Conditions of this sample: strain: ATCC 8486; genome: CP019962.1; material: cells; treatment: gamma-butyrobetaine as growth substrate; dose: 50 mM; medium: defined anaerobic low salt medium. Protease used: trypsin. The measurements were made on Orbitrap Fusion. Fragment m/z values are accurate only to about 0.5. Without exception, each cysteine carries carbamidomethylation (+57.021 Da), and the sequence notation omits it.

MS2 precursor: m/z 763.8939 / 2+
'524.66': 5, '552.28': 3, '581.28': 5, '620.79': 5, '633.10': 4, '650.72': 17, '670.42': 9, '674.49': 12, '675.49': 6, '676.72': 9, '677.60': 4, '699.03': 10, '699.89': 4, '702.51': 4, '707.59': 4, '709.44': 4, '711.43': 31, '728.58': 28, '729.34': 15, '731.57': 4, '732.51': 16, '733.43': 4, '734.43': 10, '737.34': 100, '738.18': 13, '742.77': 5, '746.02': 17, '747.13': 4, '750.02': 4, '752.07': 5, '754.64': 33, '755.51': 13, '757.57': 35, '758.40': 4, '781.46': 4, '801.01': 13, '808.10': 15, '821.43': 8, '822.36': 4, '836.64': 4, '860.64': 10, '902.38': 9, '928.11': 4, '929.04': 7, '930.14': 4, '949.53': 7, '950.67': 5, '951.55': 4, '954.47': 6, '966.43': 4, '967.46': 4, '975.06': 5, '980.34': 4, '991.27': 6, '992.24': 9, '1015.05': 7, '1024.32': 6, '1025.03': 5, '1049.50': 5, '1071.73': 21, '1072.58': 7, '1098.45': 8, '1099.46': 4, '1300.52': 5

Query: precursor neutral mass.
1525.773 Da; that is (m/z − 1.00728) times 2.

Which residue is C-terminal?
Lysine, symbol K.

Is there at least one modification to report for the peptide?
Yes, it has oxidation on M7.

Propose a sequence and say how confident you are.
LLTTGLM(ox)EAGYDVK
Match probability: 0.99

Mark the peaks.
650.72 y12++, 728.58 b7-H2O, 754.64 parent-H2O++, 781.46 y7, 1098.45 y10, 1099.46 y10 M+1, 1300.52 y12

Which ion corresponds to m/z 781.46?
The ion y7 gives the peak at m/z 781.46; it corresponds to the last 7 residues (EAGYDVK), charge 1+.